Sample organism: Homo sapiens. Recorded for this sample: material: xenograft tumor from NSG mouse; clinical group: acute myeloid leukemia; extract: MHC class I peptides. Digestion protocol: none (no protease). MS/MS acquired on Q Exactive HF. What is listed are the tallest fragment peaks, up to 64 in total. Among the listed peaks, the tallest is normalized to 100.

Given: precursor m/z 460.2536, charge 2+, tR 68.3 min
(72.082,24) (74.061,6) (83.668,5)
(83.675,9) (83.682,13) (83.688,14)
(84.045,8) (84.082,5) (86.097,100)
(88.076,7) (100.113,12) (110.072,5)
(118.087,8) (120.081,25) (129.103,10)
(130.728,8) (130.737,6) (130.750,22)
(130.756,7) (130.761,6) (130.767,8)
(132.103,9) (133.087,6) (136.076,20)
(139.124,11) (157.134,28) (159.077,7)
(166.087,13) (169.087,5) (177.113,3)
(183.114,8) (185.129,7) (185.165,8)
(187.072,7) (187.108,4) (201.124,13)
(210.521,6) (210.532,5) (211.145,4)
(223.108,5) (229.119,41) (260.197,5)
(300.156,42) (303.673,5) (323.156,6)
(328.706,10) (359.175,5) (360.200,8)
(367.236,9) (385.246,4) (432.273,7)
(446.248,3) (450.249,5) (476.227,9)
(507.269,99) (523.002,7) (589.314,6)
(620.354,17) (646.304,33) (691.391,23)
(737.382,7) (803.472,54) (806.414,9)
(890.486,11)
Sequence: IDAIGGARF (prob. 99%)
Modified residues: none; Monoisotopic mass: 918.4923 Da; Intensity explained: 48%; Observed mass: 918.493 Da; Residues whose order the peaks leave open: G6-R8
Annotated peaks: 166.087 = y1 | 450.249 = y4 | 507.269 = y5 | 620.354 = y6 | 691.391 = y7 | 806.414 = y8 | 229.119 = b2 | 300.156 = b3 | 201.124 = a2 | 157.134 = internal AI-CO | 159.077 = internal DA-CO | 185.129 = internal AI | 187.072 = internal DA | 86.097 = Imm-L/I | 120.081 = Imm-F